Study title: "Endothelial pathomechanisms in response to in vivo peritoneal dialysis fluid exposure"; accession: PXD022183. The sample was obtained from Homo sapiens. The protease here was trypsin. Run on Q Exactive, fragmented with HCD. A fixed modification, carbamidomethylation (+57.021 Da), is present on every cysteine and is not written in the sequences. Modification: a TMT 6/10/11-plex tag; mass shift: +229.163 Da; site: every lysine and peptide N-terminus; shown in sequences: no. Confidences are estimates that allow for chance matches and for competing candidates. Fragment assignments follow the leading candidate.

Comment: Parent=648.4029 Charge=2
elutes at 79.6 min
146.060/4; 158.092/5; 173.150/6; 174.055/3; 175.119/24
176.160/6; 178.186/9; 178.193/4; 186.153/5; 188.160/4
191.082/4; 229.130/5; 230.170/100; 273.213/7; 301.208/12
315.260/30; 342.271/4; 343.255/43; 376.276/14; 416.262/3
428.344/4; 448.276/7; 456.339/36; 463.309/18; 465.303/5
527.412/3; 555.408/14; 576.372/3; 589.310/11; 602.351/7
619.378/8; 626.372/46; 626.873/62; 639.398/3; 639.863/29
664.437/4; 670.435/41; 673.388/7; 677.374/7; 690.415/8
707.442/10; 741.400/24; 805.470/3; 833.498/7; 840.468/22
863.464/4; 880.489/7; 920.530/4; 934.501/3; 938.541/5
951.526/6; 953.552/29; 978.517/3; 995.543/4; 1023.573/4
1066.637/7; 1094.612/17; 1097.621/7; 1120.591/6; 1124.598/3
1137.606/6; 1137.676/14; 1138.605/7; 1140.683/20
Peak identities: y(1)+ at 376.276, y(2)+ at 463.309, y(3)+ at 626.372, y(4)+ at 741.400, y(5)+ at 840.468, y(6)+ at 953.552, b(1)+ at 343.255, b(2)+ at 456.339, b(3)+ at 555.408, b(4)+ at 670.435, b(5)+ at 833.498, b(6)+ at 920.530, a(1)+ at 315.260, a(2)+ at 428.344, a(3)+ at 527.412, prec-H2O++ at 639.398, whole tag at 230.170
Proposed sequence: ILVDYSK, near certain
Mods: only the fixed ones
Chemical formula: C55[13C]8H104N10[15N]2O16
Calculated monoisotopic mass: 1294.7902 Da
Mass error: +0.8 ppm
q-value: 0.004
Source protein: Glucose-6-phosphate isomerase (GPI, P06744)
Location: 51-57